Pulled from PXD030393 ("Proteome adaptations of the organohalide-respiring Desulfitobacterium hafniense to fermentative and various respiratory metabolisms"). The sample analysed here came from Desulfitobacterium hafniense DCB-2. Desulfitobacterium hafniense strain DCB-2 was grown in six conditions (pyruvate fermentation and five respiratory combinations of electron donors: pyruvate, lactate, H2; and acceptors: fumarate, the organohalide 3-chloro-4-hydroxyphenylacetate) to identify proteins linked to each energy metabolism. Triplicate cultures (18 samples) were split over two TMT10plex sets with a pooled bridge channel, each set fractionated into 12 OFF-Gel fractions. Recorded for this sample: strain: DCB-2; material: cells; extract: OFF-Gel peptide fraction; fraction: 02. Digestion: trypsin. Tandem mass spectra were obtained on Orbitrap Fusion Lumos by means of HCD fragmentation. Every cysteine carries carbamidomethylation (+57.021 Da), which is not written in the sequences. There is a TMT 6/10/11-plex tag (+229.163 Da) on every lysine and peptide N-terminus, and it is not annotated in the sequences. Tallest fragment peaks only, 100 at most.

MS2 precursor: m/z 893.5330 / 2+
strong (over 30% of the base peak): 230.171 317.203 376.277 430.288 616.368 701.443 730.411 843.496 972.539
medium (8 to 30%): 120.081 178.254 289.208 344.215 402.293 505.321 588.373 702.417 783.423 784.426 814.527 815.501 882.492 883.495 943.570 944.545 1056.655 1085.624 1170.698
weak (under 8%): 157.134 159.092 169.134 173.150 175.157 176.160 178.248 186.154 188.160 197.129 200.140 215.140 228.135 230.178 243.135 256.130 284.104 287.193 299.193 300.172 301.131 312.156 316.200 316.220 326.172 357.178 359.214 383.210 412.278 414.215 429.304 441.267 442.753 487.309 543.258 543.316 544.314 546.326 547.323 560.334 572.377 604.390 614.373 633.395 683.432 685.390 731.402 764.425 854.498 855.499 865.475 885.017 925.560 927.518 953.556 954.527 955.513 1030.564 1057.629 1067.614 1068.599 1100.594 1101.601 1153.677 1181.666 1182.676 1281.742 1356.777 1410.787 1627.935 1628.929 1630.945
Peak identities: y4 = 701.443, b6 = 972.539, cleaved tag = 230.171, b4 = 730.411, b1 = 317.203, b2 = 430.288, y1 = 376.277, b5 = 843.496, b3 = 616.368, b7 = 1085.624, y2 = 505.321, y5 = 814.527, a2 = 402.293, a3 = 588.373, a6 = 944.545, a1 = 289.208, a5 = 815.501, y6 = 943.570, a4 = 702.417, y7 = 1056.655, y8 = 1170.698, LWN internal = 414.215, imm. W = 159.092, a7 = 1057.629, y3 = 604.390, WN internal = 301.131, NLE internal = 357.178, b2-H2O = 412.278, b6-NH3 = 955.513, NL internal = 228.135, PV-CO internal = 169.134, y6-H2O = 925.560, PVE internal = 326.172, y2-H2O = 487.309, y9 = 1356.777, PV internal = 197.129, LE internal = 243.135, NL-CO internal = 200.140, y4-H2O = 683.432, b6-H2O = 954.527, p-NH3^2 = 885.017, b9 = 1281.742, WNLE internal = 543.258, y8-NH3 = 1153.677, b7-NH3 = 1068.599, b8 = 1182.676, b7-H2O = 1067.614, LW internal = 300.172, LE-CO internal = 215.140, b10 = 1410.787
Peptide call: SLWNLELPVEK (confidence 0.99)
Chemical formula: C78[13C]8H138N16[15N]2O22
Theoretical neutral mass: 1785.0442 Da
Error: +4.0 ppm
Intensity explained: 79%
Bond coverage: 10 of 10
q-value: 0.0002
Protein: Isoleucine--tRNA ligase (ileS, B8FT35)
Stretches of unproven order: none